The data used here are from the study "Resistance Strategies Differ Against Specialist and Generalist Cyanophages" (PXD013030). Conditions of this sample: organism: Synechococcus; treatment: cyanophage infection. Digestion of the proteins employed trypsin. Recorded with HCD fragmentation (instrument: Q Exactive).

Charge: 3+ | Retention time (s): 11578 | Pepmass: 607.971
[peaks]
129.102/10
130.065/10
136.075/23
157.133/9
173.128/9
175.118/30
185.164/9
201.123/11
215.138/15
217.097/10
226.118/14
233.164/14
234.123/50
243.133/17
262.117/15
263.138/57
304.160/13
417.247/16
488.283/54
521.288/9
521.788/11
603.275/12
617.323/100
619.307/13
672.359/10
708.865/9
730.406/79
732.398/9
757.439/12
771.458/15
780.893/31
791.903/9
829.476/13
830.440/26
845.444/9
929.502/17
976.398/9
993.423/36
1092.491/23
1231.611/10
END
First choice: NFGSK(+57.02)SADEVIEALER - good, 85%
Modifications: carbamidomethylation on K5
Chemical formula: C77H124N22O29
Observed mass: 1820.891 Da
Stretches of unproven order: N1-F2, G3-S4, S6-E9
Fragment ions: 175.118 -> y1 | 215.138 -> int. IE-CO | 234.123 -> a2 | 243.133 -> int. IE | 262.117 -> b2 | 304.160 -> y2 | 417.247 -> y3 | 488.283 -> y4 | 617.323 -> y5 | 708.865 -> y12 2+ | 730.406 -> y6 | 780.893 -> y14 2+ | 829.476 -> y7 | 976.398 -> b9-NH3 | 993.423 -> b9 | 1092.491 -> b10 | 1231.611 -> y11